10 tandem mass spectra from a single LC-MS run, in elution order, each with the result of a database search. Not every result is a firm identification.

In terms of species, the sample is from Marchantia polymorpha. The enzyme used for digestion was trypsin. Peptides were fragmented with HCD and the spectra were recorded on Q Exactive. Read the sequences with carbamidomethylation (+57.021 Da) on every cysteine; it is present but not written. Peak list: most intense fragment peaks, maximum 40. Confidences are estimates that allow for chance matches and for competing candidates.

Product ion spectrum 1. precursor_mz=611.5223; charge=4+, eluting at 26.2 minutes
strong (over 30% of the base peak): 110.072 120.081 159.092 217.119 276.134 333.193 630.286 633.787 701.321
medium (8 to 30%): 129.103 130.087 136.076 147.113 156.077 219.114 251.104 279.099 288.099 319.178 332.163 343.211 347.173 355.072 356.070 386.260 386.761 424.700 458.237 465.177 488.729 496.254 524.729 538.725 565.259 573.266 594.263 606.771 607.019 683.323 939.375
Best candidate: ENYRDSSSHVHDRYYGEGGGR as its M+2 isotope (60%)
Ions assigned: 565.259 y10++ | 633.787 y11++ | 683.323 y12++ | 939.375 b8 | 538.725 b9++ | 606.771 p-NH3++++ | 110.072 imm. H | 136.076 imm. Y | 607.019 p-NH3++++ M+1

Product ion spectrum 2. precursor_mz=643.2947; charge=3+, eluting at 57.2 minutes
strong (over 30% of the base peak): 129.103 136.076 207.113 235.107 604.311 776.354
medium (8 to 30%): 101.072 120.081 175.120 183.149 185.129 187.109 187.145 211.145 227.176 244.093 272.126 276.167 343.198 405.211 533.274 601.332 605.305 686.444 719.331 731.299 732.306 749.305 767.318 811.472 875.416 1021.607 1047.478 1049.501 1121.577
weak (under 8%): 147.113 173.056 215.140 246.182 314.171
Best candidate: SFSTDQTIGDVGDAQETR as its M+1 isotope (99%)
Modified residues: none
Intensity explained: 61%
Bonds covered: 11 of 17
Source protein: Fe2OG dioxygenase domain-containing protein (Mp_5g06530, A0AAF6BFL5)
Species: Marchantia polymorpha
Ions assigned: 175.120 y1 | 276.167 y2 | 405.211 y3 | 533.274 y4 | 604.311 y5 | 719.331 y6 | 776.354 y7 | 875.416 y8 | 1047.478 y10 | 235.107 b2 | 767.318 b7 | 749.305 b7-H2O | 207.113 a2 | 173.056 GD internal | 187.145 TI-CO internal | 215.140 TI internal | 244.093 DQ internal | 272.126 GDV internal | 343.198 QTI internal | 101.072 imm. Q | 120.081 imm. F

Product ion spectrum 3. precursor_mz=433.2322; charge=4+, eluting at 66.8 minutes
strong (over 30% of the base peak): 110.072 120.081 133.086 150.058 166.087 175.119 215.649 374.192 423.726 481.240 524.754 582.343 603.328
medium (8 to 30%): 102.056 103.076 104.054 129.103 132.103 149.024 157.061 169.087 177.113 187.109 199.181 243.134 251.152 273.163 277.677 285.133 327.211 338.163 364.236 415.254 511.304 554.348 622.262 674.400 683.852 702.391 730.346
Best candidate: LLHFAVSDVSDDVRR as its M+1 isotope (99%)
Modified residues: none
Intensity explained: 54%
Bonds covered: 10 of 14
Source protein: 26S proteasome non-ATPase regulatory subunit 1 homolog (AXG93_2458s1040, A0A176VH78)
Species: Marchantia polymorpha
Ions assigned: 175.119 y1 | 215.649 y3++ | 273.163 y4++ | 374.192 y6++ | 423.726 y7++ | 481.240 y8++ | 524.754 y9++ | 364.236 b3 | 511.304 b4 | 582.343 b5 | 730.346 y6-NH3 | 199.181 a2 | 554.348 a5 | 187.109 VS internal | 251.152 LH internal | 285.133 HF internal | 110.072 imm. H | 120.081 imm. F

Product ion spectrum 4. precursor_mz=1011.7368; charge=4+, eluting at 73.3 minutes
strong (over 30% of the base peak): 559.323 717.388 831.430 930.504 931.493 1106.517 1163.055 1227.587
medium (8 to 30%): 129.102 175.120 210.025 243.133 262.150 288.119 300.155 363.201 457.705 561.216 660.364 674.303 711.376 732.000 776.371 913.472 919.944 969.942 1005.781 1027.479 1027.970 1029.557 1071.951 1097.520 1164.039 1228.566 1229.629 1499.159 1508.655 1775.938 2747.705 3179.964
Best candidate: ERGVLSQEVAEASNHETTDSALEGSSEAEVVNGTPVTSR as its M+1 isotope (90%)
Modified residues: none
Intensity explained: 68%
Bonds covered: 15 of 38
Ions assigned: 175.120 y1 | 262.150 y2 | 363.201 y3 | 559.323 y5 | 660.364 y6 | 717.388 y7 | 831.430 y8 | 930.504 y9 | 1029.557 y10 | 1229.629 y12 | 969.942 b18++ | 1027.479 b19++ | 1106.517 b21++ | 1163.055 b22++ | 1227.587 b23++ | 913.472 y9-NH3 | 1097.520 b21-H2O++ | 1499.159 b29-NH3++ | 243.133 LE internal | 288.119 EAS internal | 300.155 EVA internal

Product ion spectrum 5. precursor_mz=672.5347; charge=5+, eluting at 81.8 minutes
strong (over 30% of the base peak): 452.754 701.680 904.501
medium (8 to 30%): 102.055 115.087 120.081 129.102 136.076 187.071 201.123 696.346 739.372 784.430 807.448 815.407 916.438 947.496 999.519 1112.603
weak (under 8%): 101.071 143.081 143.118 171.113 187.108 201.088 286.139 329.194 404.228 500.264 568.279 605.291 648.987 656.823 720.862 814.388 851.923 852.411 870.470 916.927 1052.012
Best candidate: AAGEEVQEVDIISAIEFDKSGEHLATGDRGGR as its M+2 isotope (90%)
Modified residues: none
Intensity explained: 29%
Bonds covered: 9 of 31
Ions assigned: 656.823 y13++ | 720.862 y14++ | 851.923 y16++ | 568.279 y16+++ | 916.438 y17++ | 648.987 y18+++ | 1052.012 y20++ | 701.680 y20+++ | 739.372 y21+++ | 815.407 y23+++ | 143.081 b2 | 115.087 a2 | 101.071 imm. Q | 102.055 imm. E | 120.081 imm. F

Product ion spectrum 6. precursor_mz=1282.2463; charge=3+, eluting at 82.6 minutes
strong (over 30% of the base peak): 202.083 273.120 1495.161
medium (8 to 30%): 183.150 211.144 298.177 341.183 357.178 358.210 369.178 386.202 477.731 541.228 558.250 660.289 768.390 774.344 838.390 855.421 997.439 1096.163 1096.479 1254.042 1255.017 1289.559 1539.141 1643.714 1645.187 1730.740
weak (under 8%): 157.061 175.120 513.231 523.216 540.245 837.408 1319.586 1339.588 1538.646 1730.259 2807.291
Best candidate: SNALGDPLSPNTVAPSTSIEDDDIDSYDMSEERFR as its M+1 isotope (90%)
Modified residues: none
Intensity explained: 82%
Bonds covered: 12 of 34
Source protein: S1 motif domain-containing protein (AXG93_4080s1040, A0A176VUZ3)
Species: Marchantia polymorpha
Ions assigned: 175.120 y1 | 477.731 y7++ | 1319.586 y10 | 660.289 y10++ | 774.344 y12++ | 1254.042 y21++ | 1289.559 y22++ | 1495.161 y26++ | 1538.646 y27++ | 1643.714 y29++ | 202.083 b2 | 273.120 b3 | 386.202 b4 | 558.250 b6 | 768.390 b8 | 855.421 b9 | 369.178 b4-NH3 | 540.245 b6-H2O | 541.228 b6-NH3 | 837.408 b9-H2O | 838.390 b9-NH3 | 358.210 a4 | 183.150 PL-CO internal | 211.144 PL internal | 298.177 PLS internal | 357.178 ALGD internal | 1539.141 y27++ M+1

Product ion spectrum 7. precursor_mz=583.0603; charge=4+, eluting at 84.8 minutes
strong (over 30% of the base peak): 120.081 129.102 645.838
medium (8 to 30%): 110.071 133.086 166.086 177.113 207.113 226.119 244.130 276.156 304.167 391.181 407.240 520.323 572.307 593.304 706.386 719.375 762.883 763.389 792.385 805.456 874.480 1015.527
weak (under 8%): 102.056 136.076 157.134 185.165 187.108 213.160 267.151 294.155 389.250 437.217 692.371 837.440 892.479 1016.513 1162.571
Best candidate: IGVHIADVSFFVRPDTALDKE (90%)
Modified residues: none
Intensity explained: 59%
Bonds covered: 9 of 20
Peptide ends: one end was not made by the enzyme
Ions assigned: 276.156 y2 | 391.181 y3 | 572.307 y10++ | 645.838 y11++ | 719.375 y12++ | 762.883 y13++ | 407.240 b4 | 520.323 b5 | 706.386 b7 | 805.456 b8 | 892.479 b9 | 874.480 b9-H2O | 187.108 VS internal | 244.130 DK internal | 294.155 GVH internal | 102.056 imm. E | 110.071 imm. H | 120.081 imm. F | 763.389 y13++ M+1

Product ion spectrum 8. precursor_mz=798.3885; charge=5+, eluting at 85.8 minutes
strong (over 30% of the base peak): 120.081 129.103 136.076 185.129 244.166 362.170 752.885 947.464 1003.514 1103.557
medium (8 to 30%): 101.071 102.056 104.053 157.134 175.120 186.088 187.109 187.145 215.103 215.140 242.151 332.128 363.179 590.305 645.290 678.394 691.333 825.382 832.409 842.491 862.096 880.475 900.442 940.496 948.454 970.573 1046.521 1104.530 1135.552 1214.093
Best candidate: LAMEAEPTLAN[Deamidated]FDSAGVDSGMPKDVENNIQLEDLKPK (55%); alternatively LAMEAEPTLANFDSAGVDSGMPKDVENN[Deamidated]IQLEDLKPK (10%); alternatively LAMEAEPTLANFDSAGVDSGMPKDVEN[Deamidated]NIQLEDLKPK (10%); alternatively LAMEAEPTLANFDSAGVDSGMPKDVENNIQLEDLKPK as its M+1 isotope (5%)
Ions assigned for the first candidate: 244.166 y2 | 842.491 y7 | 970.573 y8 | 940.496 y16++ | 1135.552 y20++ | 862.096 y24+++ | 900.442 y25+++ | 185.129 b2 | 645.290 b6 | 129.103 y1-H2O | 825.382 b8-H2O | 157.134 a2 | 332.128 AME internal | 101.071 imm. Q | 102.056 imm. E | 104.053 imm. M | 120.081 imm. F

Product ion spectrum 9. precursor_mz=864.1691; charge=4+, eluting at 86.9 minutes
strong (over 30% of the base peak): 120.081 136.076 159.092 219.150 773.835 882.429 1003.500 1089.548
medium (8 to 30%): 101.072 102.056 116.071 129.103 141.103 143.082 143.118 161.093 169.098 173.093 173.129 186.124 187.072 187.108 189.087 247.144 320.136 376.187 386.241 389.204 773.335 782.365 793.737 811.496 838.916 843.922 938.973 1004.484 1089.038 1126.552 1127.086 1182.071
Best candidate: TSGNGIGIGEGFWGAQSFPHYDEFSPLSKPAAK as its M+1 isotope (35%); alternatively TSGN[Deamidated]GIGIGEGFWGAQSFPHYDEFSPLSKPAAK (20%)
Ions assigned for the first candidate: 386.241 y4 | 811.496 y8 | 843.922 y15++ | 1089.038 y20++ | 1182.071 y21++ | 189.087 b2 | 129.103 y1-H2O | 161.093 a2 | 101.072 imm. Q | 102.056 imm. E | 120.081 imm. F | 136.076 imm. Y | 159.092 imm. W | 1089.548 y20++ M+1

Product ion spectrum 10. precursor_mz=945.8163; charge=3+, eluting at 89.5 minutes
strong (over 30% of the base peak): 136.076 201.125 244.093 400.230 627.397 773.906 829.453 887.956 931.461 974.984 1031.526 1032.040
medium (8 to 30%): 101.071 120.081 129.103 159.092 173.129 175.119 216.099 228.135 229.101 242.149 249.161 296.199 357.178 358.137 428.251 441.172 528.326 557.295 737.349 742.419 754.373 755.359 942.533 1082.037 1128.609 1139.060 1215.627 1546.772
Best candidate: LSINENTISSPMPSFSWISDVKPGAR as its M+2 isotope (99%)
Modified residues: none
Intensity explained: 85%
Bonds covered: 18 of 25
Source protein: CYTH domain-containing protein (AXG93_879s1020, A0A176WUE6)
Species: Marchantia polymorpha
Ions assigned: 175.119 y1 | 400.230 y4 | 528.326 y5 | 627.397 y6 | 742.419 y7 | 829.453 y8 | 942.533 y9 | 1128.609 y10 | 1215.627 y11 | 1546.772 y14 | 773.906 y14++ | 887.956 y16++ | 931.461 y17++ | 974.984 y18++ | 1031.526 y19++ | 1082.037 y20++ | 1139.060 y21++ | 201.125 b2 | 428.251 b4 | 557.295 b5 | 296.199 b3-H2O | 754.373 b7-H2O | 755.359 b7-NH3 | 173.129 a2 | 216.099 NT internal | 228.135 IN internal | 229.101 PM internal | 244.093 NE internal | 357.178 INE internal | 358.137 NEN internal | 120.081 imm. F | 159.092 imm. W